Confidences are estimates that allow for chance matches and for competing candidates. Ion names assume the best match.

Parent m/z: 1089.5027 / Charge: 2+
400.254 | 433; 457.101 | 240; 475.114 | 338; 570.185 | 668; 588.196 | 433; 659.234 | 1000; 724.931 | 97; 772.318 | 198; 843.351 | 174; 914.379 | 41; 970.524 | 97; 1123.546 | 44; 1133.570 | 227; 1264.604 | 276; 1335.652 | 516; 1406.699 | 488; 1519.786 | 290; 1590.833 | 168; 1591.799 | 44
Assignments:
- 400.25: y4
- 970.52: y9
- 1133.57: y10 +Y
- 1264.60: y11 +M
- 1335.65: y12 +A
- 1406.70: y13 +A
- 1519.79: y14 +L
- 1590.83: y15 +A
- 475.11: b4
- 588.20: b5 +I
- 659.23: b6 +A
- 772.32: b7 +L
- 843.35: b8 +A
- 914.38: b9 +A
- 457.10: b4-18
- 570.19: b5-18
Assignment: C(pyrocam)DESIALAAMYTANHFPGVK
ID confidence: very low

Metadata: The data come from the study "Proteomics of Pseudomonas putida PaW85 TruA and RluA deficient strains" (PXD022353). Taxon: Pseudomonas putida KT2440. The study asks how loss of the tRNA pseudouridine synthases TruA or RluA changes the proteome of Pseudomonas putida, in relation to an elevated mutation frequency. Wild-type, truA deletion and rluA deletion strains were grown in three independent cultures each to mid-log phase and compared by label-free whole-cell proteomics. Conditions of this sample: strain: PaW85 (KT2440 isogenic); material: whole cells; genotype: rluA deletion; medium: M9 glucose + casamino acids; time: mid-log phase. Proteolysis was carried out with trypsin. MS used: LTQ Orbitrap XL.